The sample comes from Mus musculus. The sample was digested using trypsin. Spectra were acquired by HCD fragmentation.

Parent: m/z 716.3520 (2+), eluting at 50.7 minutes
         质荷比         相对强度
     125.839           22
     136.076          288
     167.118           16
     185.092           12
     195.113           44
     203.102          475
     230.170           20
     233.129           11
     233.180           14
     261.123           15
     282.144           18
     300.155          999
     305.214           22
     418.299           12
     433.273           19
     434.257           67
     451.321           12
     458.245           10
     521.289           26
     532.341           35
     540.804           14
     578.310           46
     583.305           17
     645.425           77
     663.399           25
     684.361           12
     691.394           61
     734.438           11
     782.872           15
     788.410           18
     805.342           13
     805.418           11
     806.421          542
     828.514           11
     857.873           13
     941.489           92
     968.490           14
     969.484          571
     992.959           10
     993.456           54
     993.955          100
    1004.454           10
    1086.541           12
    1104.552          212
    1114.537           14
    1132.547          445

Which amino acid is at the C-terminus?
Serine, i.e. S.

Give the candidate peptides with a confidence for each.
(tmtpro)-ESGLDYYPPS
Assignment confidence: 99%

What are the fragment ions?
y2 = 203.10, y3 = 300.16, b1 = 434.26, b2 = 521.29, b3 = 578.31, b4 = 691.39, b5 = 806.42, b6 = 969.48, b7 = 1132.55, y2-H2O = 185.09, y3-H2O = 282.14, b5-H2O = 788.41, b7-H2O = 1114.54, a4 = 663.40, a6 = 941.49, a7 = 1104.55, PP-CO internal = 167.12, PP internal = 195.11, YP-CO internal = 233.13, YP internal = 261.12, imm. Y = 136.08, whole tag = 305.21